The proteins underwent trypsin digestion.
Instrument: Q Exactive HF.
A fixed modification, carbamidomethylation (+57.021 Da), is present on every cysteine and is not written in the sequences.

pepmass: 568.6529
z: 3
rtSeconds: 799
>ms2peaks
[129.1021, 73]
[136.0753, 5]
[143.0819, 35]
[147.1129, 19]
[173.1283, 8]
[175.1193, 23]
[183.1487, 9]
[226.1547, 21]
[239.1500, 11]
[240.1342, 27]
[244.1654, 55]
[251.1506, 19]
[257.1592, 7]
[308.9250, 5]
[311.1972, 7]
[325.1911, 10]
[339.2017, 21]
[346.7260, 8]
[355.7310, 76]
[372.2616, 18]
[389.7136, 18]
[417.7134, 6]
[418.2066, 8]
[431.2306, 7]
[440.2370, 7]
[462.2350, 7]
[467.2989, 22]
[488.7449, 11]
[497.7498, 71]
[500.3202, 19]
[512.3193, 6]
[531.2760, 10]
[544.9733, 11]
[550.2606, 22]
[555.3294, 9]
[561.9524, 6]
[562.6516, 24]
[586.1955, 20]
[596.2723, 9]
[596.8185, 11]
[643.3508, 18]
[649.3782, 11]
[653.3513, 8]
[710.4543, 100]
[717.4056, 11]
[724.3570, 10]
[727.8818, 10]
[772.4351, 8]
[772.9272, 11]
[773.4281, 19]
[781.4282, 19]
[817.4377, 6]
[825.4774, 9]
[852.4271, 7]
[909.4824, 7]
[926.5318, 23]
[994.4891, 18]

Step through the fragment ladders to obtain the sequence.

With m/z 568.6529 and charge 3+, the precursor has a neutral mass of 1702.937 Da.

Start at 19.018 (water plus a proton) and follow the y series from the C-terminus:
y1 147.1129: +128.0951 = K
y2 244.1654: +97.0525 = P
y3 372.2616: +128.0962 = K
y4 500.3202: +128.0586 = Q
y6 710.4543: +210.1341 = perhaps L/I + P (order unknown)
y7 825.4774: +115.0231 = D
y8 926.5318: +101.0544 = T
From the last y ion to the whole peptide (MH+): 777.41 = residues left unassigned

The b-ion series, read from the N-terminus, with a start of 1.007 (one proton):
b2 143.0819: +142.0746 = a gap consistent with A + A
b ion 512.3193: +369.2374 = residues left unassigned
b ion 649.3782: +137.0589 = H
b ion 994.4891: +345.1109 = residues left unassigned

b 649.3782 plus y 926.5318 differs from the neutral mass plus two protons by 129.04 = E

Partial sequence: [gap 142.0746][gap 369.2374]HETD[gap 210.1341]QKPK.

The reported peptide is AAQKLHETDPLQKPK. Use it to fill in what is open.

- AA: calculated 142.074, observed 142.0746
- QKL: calculated 369.238, observed 369.2374
- PL: calculated 210.137, observed 210.1341
The whole peptide comes to 1702.937 Da, against 1702.937 measured.

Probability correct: 99%
Peak annotations: 129.1021 -> y1-H2O; 143.0819 -> b2; 147.1129 -> y1; 226.1547 -> y2-H2O; 244.1654 -> y2; 251.1506 -> int LH; 257.1592 -> int QK; 325.1911 -> b6++; 339.2017 -> int PLQ; 355.7310 -> y6++; 372.2616 -> y3; 389.7136 -> b7++; 431.2306 -> b8-H2O++; 440.2370 -> b8++; 467.2989 -> int PLQK; 488.7449 -> b9-H2O++; 497.7498 -> b9++; 500.3202 -> y4; 512.3193 -> b5; 544.9733 -> y14+++; 562.6516 -> precursor-H2O+++; 596.8185 -> y10++; 649.3782 -> b6; 653.3513 -> y11++; 710.4543 -> y6; 717.4056 -> y12++; 772.4351 -> y13-H2O++; 772.9272 -> y13-NH3++; 773.4281 -> y13-NH3++ M+1; 781.4282 -> y13++; 825.4774 -> y7; 926.5318 -> y8; 994.4891 -> b9